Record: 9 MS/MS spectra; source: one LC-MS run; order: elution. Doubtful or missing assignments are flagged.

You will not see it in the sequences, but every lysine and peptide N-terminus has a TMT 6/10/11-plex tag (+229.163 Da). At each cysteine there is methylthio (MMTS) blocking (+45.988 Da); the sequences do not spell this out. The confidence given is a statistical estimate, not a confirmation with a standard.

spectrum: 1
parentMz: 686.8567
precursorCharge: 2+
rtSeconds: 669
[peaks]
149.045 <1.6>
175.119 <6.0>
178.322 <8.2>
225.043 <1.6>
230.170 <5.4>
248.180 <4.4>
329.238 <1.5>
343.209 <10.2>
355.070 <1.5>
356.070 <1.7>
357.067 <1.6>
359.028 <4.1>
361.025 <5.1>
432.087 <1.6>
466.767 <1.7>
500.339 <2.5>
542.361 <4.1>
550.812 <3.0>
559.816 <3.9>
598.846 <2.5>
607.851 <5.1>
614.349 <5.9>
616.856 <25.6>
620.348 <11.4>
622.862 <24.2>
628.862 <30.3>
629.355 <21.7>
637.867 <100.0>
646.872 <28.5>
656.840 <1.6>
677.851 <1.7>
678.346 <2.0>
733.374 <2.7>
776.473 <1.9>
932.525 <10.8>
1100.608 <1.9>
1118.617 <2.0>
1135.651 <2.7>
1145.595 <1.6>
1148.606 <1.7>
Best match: VGRPHSS[+79.9663]PAR (prob. 90%) / VGRPHS[+79.9663]SPAR (prob. 5%)
These differ only in where the modification sits.
Modifications: phosphorylation on S7 | Error: +1.0 ppm | Cleavages seen: 5 of 9 | Protein's organism: Mus musculus
Labelled peaks for the first candidate: 175.119 is y1, 343.209 is y3, 329.238 is b1, 542.361 is b3, 776.473 is b5, 733.374 is y7-H3PO4, 932.525 is b7-H3PO4, 466.767 is b7-H3PO4++, 1100.608 is b9-H3PO4, 550.812 is b9-H3PO4++, 637.867 is parent-H3PO4++, 677.851 is parent-H2O++, 678.346 is parent-NH3++, 230.170 is intact tag

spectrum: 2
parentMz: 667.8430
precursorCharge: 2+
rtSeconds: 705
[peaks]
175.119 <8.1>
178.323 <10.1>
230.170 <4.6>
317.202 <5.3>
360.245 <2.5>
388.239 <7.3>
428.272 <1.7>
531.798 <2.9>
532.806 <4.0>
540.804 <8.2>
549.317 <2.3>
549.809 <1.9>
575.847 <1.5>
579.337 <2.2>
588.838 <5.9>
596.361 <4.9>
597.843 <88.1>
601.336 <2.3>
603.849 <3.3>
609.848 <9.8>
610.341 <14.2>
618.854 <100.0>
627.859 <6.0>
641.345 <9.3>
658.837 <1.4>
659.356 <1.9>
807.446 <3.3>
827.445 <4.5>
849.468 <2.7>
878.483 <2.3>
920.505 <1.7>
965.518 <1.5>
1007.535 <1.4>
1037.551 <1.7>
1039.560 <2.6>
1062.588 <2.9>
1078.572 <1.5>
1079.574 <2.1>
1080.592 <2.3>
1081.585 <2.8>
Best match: SAPSS[+79.9663]PAPRR (prob. 80%) / SAPS[+79.9663]SPAPRR (prob. 15%)
These differ only in where the modification sits.
Protein's organism: Mus musculus
Labelled peaks for the first candidate: 175.119 is y1, 428.272 is y3, 596.361 is y5, 317.202 is b1, 388.239 is b2, 579.337 is y5-NH3, 849.468 is y8-H3PO4, 920.505 is y9-H3PO4, 641.345 is b5-H3PO4, 1062.588 is b9-H3PO4, 531.798 is b9-H3PO4++, 360.245 is a2, 618.854 is parent-H3PO4++, 658.837 is parent-H2O++, 230.170 is intact tag

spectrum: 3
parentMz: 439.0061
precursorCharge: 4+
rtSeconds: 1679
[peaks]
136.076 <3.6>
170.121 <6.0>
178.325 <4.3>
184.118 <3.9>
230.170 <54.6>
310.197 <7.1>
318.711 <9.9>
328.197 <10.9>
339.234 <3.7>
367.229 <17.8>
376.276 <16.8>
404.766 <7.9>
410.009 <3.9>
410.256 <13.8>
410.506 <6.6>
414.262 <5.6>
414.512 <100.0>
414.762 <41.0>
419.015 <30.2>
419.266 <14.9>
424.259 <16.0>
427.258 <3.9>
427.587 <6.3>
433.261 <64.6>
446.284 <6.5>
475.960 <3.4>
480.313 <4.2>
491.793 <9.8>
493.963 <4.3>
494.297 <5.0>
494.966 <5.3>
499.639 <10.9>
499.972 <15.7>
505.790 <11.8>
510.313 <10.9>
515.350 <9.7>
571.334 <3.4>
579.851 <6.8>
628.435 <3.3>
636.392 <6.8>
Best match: HLRQT[+79.9663]YIRK (prob. 98%)
Modifications: phosphorylation on T5 | Error: -0.7 ppm | Cleavages seen: 5 of 8 | Protein's organism: Mus musculus
Labelled peaks: 376.276 is y1, 404.766 is y4++, 367.229 is b1, 184.118 is b1++, 480.313 is b2, 318.711 is b3++, 515.350 is y2-NH3, 628.435 is y3-NH3, 446.284 is y5-H3PO4++, 510.313 is y6-H3PO4++, 310.197 is b3-NH3++, 424.259 is b5-H3PO4++, 505.790 is b6-H3PO4++, 339.234 is a1, 414.512 is parent-H3PO4++++, 136.076 is immonium Y, 230.170 is intact tag, 414.762 is parent-H3PO4++++ 13C

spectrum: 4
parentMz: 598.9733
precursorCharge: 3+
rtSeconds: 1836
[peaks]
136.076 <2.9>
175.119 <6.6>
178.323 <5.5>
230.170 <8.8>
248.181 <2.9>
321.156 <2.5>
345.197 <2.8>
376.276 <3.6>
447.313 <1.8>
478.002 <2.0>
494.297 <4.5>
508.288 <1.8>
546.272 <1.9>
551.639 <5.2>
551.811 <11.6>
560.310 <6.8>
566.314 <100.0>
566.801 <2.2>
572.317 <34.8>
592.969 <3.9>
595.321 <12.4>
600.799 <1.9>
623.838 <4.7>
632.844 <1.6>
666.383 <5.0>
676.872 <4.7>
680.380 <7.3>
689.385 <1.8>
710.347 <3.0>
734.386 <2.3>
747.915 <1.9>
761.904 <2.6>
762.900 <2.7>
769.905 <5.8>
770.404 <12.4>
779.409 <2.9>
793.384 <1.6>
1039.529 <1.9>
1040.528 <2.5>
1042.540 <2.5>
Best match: DTTKT[+79.9663]DSGLYR (prob. 60%) / DT[+79.9663]TKTDSGLYR (prob. 20%) / DTT[+79.9663]KTDSGLYR (prob. 20%)
These differ only in where the modification sits.
Protein's organism: Mus musculus
Labelled peaks for the first candidate: 175.119 is y1, 508.288 is y4, 595.321 is y5, 710.347 is y6, 345.197 is b1, 600.799 is b6++, 321.156 is y2-NH3, 793.384 is y7-H3PO4, 676.872 is y10-H3PO4++, 494.297 is b5-H3PO4++, 551.811 is b6-H3PO4++, 623.838 is b8-H3PO4++, 680.380 is b9-H3PO4++, 566.314 is parent-H3PO4+++, 592.969 is parent-H2O+++, 136.076 is immonium Y, 230.170 is intact tag

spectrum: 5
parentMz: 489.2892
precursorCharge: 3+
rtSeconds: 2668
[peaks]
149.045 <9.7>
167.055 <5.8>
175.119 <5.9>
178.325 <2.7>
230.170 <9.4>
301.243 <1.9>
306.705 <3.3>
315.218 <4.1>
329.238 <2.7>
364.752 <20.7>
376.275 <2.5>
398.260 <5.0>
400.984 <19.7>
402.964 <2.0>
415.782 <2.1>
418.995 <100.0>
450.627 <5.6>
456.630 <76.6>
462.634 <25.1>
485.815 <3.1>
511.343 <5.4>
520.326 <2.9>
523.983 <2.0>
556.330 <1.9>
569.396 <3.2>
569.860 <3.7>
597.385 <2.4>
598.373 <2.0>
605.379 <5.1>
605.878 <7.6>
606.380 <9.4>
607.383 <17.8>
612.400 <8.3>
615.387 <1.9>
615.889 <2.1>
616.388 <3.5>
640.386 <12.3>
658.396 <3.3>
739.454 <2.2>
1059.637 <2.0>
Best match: VS[+79.9663]IEVPKR (prob. 99%)
Modifications: phosphorylation on S2 | Error: -0.9 ppm | Cleavages seen: 5 of 7 | Protein's organism: Mus musculus
Labelled peaks: 175.119 is y1, 315.218 is y3++, 364.752 is y4++, 485.815 is y6++, 329.238 is b1, 612.400 is y3-NH3, 306.705 is y3-NH3++, 520.326 is y7-H3PO4++, 398.260 is b2-H3PO4, 511.343 is b3-H3PO4, 640.386 is b4-H3PO4, 739.454 is b5-H3PO4, 597.385 is b7-H3PO4++, 301.243 is a1, 456.630 is parent-H3PO4+++, 230.170 is intact tag

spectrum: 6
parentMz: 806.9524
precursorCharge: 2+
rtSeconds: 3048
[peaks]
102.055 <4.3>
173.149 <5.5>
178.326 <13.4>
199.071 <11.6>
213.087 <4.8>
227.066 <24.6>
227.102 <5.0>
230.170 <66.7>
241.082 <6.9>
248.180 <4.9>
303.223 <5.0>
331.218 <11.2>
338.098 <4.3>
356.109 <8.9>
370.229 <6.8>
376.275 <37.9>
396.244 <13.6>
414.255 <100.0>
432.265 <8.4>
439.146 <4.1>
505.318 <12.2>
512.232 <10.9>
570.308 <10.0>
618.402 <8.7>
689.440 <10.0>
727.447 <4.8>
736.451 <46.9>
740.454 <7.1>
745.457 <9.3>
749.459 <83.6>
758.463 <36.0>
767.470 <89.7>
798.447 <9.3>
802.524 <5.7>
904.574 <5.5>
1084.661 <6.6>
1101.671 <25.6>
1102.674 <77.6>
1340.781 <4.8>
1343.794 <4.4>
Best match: TT[+79.9663]PTTLALEK (prob. 98%)
Modifications: phosphorylation on T2 | Error: +0.8 ppm | Cleavages seen: 7 of 9 | Protein's organism: Mus musculus
Labelled peaks: 376.275 is y1, 505.318 is y2, 618.402 is y3, 689.440 is y4, 802.524 is y5, 1101.671 is y8, 331.218 is b1, 512.232 is b2, 414.255 is b2-H3PO4, 303.223 is a1, 102.055 is immonium E, 230.170 is intact tag

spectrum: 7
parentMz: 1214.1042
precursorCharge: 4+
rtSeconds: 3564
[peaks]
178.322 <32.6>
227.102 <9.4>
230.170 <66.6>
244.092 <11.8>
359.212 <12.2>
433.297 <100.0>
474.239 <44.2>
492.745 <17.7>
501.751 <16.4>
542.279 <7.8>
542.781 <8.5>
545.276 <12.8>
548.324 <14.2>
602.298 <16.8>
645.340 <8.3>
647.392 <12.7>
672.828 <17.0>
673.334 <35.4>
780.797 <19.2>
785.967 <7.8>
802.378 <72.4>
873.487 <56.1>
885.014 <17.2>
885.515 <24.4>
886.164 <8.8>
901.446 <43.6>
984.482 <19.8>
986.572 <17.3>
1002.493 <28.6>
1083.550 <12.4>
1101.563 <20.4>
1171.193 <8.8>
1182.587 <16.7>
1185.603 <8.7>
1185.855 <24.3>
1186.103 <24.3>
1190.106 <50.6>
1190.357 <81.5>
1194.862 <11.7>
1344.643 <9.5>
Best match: EDAGAEVTVNEAETES[+79.9663]QEEADVKDQAKPELPEVDGK (prob. 60%) / EDAGAEVTVNEAET[+79.9663]ESQEEADVKDQAKPELPEVDGK (prob. 30%)
These differ only in where the modification sits.
Protein's organism: Mus musculus
Labelled peaks for the first candidate: 433.297 is y2, 548.324 is y3, 647.392 is y4, 873.487 is y6, 986.572 is y7, 885.014 is y12++, 780.797 is y15+++, 359.212 is b1, 474.239 is b2, 545.276 is b3, 602.298 is b4, 673.334 is b5, 802.378 is b6, 901.446 is b7, 1002.493 is b8, 1101.563 is b9, 1344.643 is b11, 984.482 is b8-H2O, 1083.550 is b9-H2O, 645.340 is a5, 227.102 is internal PE, 244.092 is internal NE, 230.170 is intact tag, 885.515 is y12++ 13C

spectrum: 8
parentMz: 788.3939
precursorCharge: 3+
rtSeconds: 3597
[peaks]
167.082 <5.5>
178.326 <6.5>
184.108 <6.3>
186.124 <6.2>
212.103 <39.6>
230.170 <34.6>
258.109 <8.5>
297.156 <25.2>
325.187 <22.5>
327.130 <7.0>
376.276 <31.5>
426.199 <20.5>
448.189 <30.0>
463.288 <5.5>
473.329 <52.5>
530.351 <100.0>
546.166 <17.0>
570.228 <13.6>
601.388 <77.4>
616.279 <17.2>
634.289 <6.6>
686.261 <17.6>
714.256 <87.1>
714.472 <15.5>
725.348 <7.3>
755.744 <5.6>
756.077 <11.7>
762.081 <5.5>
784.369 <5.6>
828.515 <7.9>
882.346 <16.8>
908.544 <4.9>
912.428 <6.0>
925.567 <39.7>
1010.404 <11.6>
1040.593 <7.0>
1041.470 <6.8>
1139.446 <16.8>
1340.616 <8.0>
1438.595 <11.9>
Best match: CS[+79.9663]PAPAQELADPNLAGPK (prob. 99%)
Modifications: phosphorylation on S2 | Error: +5.5 ppm | Cleavages seen: 13 of 17 | Protein's organism: Mus musculus
Labelled peaks: 376.276 is y1, 473.329 is y2, 530.351 is y3, 601.388 is y4, 714.472 is y5, 828.515 is y6, 925.567 is y7, 463.288 is y7++, 1040.593 is y8, 546.166 is b2, 714.256 is b4, 882.346 is b6, 1010.404 is b7, 1139.446 is b8, 1438.595 is b11, 908.544 is y7-NH3, 448.189 is b2-H3PO4, 616.279 is b4-H3PO4, 784.369 is b6-H3PO4, 912.428 is b7-H3PO4, 1041.470 is b8-H3PO4, 1340.616 is b11-H3PO4, 686.261 is a4, 184.108 is internal PN-CO, 212.103 is internal PN, 258.109 is internal QE, 297.156 is internal PAQ, 325.187 is internal PNL, 327.130 is internal DPN, 426.199 is internal PAQE, 230.170 is intact tag

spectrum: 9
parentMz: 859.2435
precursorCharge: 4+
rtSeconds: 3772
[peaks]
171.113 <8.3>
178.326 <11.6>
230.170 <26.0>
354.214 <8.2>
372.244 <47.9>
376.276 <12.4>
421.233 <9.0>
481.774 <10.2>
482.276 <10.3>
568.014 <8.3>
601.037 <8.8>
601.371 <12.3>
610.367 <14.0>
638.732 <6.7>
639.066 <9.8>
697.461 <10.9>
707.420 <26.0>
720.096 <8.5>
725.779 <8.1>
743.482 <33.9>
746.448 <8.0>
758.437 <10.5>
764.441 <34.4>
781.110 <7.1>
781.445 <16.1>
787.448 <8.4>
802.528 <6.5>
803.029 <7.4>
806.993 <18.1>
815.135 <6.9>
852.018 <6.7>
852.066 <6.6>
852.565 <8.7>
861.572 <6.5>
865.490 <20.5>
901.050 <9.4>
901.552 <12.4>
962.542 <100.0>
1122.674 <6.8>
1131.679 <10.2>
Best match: SKS[+79.9663]PPKVPIVIQDDSLPTGPPPQIR (prob. 85%) / S[+79.9663]KSPPKVPIVIQDDSLPTGPPPQIR (prob. 5%)
These differ only in where the modification sits.
Modifications: phosphorylation on S3 | Error: +2.8 ppm | Cleavages seen: 10 of 24 | Protein's organism: Mus musculus
Labelled peaks for the first candidate: 610.367 is y5, 707.420 is y6, 354.214 is y6++, 764.441 is y7, 865.490 is y8, 962.542 is y9, 481.774 is y9++, 421.233 is b3++, 746.448 is b7++, 568.014 is b9+++, 901.050 is b10++, 601.037 is b10+++, 638.732 is b11+++, 743.482 is b3-H3PO4, 372.244 is b3-H3PO4++, 697.461 is b7-H3PO4++, 802.528 is b9-H3PO4++, 852.066 is b10-H3PO4++, 861.572 is internal PPKVPI, 230.170 is intact tag, 482.276 is y9++ 13C, 601.371 is b10+++ 13C, 639.066 is b11+++ 13C, 803.029 is b9-H3PO4++ 13C, 852.565 is b10-H3PO4++ 13C, 901.552 is b10++ 13C

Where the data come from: Source organism: Mus musculus. Sample conditions: strain: C57BL/6J; material: quadriceps muscle; extract: TiO2 phosphopeptide enrichment (acetyl-lysine flow-through); sex: male; mixed groups: young, aged, aged + Corylin, pooled reference. Enzyme used for proteolysis: trypsin. Acquired on Orbitrap Fusion Lumos.